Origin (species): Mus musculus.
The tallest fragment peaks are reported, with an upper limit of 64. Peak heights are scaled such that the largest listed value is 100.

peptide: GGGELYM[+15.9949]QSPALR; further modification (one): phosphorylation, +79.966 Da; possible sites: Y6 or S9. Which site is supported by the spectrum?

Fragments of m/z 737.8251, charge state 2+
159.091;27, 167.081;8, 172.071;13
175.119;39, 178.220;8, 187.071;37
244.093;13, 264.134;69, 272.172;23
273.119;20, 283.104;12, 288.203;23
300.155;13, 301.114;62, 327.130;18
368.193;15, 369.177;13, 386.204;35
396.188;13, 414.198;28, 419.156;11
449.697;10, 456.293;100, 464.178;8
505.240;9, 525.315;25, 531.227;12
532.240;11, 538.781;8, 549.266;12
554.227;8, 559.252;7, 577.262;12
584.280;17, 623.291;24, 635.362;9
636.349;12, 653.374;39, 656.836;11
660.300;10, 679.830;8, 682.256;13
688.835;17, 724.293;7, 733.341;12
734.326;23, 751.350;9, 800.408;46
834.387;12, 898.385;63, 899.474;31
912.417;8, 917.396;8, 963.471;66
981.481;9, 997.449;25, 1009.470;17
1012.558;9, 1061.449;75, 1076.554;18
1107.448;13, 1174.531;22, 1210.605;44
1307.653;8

The evidence from b(6) at 577.262, y(5) at 623.291 and y(7) at 898.385 fits S9 and not Y6. Modified at S9: GGGELYM[+15.9949]QS[+79.9663]PALR.

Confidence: 99%
Peak labels: b(3) 172.071 | y(1) 175.119 | internal-GE 187.071 | internal-GGE 244.093 | a(4) 273.119 | b(4)-H2O 283.104 | y(2) 288.203 | internal-GEL 300.155 | b(4) 301.114 | a(5) 386.204 | b(5)-H2O 396.188 | b(5) 414.198 | y(7)^2 449.697 | y(4) 456.293 | y(5)-H3PO4 525.315 | y(8)^2 531.227 | y(9)-H3PO4^2 538.781 | a(6) 549.266 | b(6)-H2O 559.252 | b(6) 577.262 | y(5) 623.291 | y(6)-H3PO4 653.374 | b(7)-CH4SO 660.300 | parent-H3PO4^2 688.835 | b(7) 724.293 | y(6)-H2O 733.341 | y(6)-NH3 734.326 | y(6) 751.350 | y(7)-H3PO4 800.408 | y(7)-CH4SO 834.387 | y(7) 898.385 | y(8)-H3PO4 963.471 | y(8)-CH4SO 997.449 | y(8) 1061.449 | y(9)-H3PO4 1076.554 | y(9) 1174.531